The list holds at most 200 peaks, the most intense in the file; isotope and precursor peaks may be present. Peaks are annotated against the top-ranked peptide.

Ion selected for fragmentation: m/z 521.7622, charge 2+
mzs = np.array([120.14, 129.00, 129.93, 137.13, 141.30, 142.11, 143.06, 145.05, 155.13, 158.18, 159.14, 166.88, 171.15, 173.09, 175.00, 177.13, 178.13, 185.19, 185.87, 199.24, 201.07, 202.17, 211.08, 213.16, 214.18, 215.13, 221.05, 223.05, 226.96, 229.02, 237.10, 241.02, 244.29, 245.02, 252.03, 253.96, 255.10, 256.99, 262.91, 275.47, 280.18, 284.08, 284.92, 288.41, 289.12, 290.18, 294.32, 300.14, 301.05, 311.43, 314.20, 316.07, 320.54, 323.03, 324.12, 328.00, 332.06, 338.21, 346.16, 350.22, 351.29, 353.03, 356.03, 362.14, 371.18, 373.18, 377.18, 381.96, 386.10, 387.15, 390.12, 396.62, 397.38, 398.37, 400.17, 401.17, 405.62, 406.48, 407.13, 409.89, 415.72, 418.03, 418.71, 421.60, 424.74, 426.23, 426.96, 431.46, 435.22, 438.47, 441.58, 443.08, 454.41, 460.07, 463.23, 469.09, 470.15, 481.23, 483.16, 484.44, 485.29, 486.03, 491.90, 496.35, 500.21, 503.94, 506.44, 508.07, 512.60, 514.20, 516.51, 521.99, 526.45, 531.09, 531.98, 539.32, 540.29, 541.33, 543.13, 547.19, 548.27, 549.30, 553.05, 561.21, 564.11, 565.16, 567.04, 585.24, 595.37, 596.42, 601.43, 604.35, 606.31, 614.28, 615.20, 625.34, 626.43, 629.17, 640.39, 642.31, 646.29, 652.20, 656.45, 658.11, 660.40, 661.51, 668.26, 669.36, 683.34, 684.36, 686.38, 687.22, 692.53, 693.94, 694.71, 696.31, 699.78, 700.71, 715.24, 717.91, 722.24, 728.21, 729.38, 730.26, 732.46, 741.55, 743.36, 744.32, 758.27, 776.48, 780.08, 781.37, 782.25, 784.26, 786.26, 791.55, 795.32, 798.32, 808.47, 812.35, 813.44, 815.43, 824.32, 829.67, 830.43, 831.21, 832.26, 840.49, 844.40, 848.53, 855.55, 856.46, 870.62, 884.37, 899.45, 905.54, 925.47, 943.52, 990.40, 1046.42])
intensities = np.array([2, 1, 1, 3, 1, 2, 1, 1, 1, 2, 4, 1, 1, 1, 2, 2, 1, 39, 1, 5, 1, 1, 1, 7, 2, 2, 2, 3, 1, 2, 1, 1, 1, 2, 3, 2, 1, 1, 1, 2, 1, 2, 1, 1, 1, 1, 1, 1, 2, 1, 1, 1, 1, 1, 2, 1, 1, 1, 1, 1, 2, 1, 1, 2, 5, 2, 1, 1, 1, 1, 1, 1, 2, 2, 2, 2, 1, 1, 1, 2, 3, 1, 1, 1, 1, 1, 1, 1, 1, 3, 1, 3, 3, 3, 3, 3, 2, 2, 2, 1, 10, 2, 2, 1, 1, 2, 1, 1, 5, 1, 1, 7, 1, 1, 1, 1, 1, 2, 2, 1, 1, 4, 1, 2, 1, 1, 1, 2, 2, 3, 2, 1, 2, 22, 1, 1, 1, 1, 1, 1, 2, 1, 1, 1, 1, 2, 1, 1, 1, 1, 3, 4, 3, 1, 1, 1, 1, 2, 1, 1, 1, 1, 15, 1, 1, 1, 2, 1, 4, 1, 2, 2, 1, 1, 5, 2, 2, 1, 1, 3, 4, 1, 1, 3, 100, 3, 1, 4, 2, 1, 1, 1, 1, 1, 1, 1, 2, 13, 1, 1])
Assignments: 371.18 (y2+ +WR[Label:13C(6)15N(4)]), 485.29 (y3+ +N), 614.28 (y4+ +E), 729.38 (y5+ +D), 830.43 (y6+ +T), 415.72 (y6++), 943.52 (y7+ +I), 213.16 (b2+ +VI), 596.42 (y4-H2O+), 812.35 (y6-H2O+), 813.44 (y6-NH3+), 840.49 (b7-H2O+), 185.19 (y1+ or a2+), 159.14 (imm(W)), 615.20 (y4+ 13C), 730.26 (y5+ 13C)
Proposed peptide: VITDENWR[Label:13C(6)15N(4)], probability 0.99
Modified residues: a heavy SILAC label on R8 | Molecular formula: C39[13C]6H69N9[15N]4O15 | Monoisotopic mass: 1041.5119 Da | Precursor mass error: -1.9 ppm | Matched intensity: 45% | Backbone bonds with an ion: 6 of 7 | From protein: Thioredoxin-related transmembrane protein 1 (TMX1, Q9H3N1) | Location: 33-40 | Species: Homo sapiens | Residues the ladder does not order: W7-R8

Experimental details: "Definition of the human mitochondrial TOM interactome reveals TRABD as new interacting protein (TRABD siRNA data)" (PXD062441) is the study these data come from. The sample analysed here came from Homo sapiens. The study maps the human mitochondrial TOM complex interactome and identifies TRABD as a new interactor. In this dataset, HEK293 cells were treated with TRABD siRNA or non-targeting siRNA, SILAC labelled, and lysates were mixed to measure the effect of TRABD knockdown on the cellular proteome, in four biological replicates with a label switch. Cleaved with trypsin. These are HCD spectra acquired on Orbitrap Ascend. The fragment scans are low resolution (about ±0.5 m/z).